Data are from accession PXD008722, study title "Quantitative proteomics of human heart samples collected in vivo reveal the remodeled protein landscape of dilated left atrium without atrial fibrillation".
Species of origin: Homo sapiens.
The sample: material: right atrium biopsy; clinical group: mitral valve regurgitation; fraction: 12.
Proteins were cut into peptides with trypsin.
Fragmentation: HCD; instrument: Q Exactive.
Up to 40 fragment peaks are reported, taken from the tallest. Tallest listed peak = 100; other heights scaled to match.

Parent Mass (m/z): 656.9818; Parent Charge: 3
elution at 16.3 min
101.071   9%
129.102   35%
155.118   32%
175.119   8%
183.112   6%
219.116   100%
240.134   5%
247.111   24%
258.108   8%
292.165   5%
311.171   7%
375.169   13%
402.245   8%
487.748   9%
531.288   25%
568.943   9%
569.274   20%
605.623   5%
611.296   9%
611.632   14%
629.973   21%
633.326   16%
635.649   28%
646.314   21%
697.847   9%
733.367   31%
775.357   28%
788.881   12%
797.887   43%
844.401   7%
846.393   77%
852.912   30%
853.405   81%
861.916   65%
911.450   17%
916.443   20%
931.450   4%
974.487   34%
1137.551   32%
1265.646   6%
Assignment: M[+15.9949]VQEAEKYKAEDEVQR
How sure: high
Other contenders: none close
Modifications: oxidation on M1
Mass error: -1.2 ppm
Matched intensity: 83%
Cleavages seen: 14 of 15
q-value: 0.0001
Peak annotations:
- imm Q, 101.07
- y1+, 175.12
- b2-CH4SO+, 183.11
- a2+, 219.12
- b2+, 247.11
- internal-QE, 258.11
- internal-KY, 292.17
- b3-CH4SO+, 311.17
- b3+, 375.17
- y3+, 402.25
- y8++, 487.75
- y4+, 531.29
- y9++, 569.27
- y10++, 633.33
- precursor-CH4SO+++, 635.65
- y5+, 646.31
- y11++, 697.85
- y12++, 733.37
- y6+, 775.36
- y13-H2O++, 788.88
- y13++, 797.89
- y7+, 846.39
- y14-H2O++, 852.91
- y14-NH3++, 853.41
- y14++, 861.92
- y15++, 911.45
- b8-CH4SO+, 931.45
- y8+, 974.49
- y9+, 1137.55
- y10+, 1265.65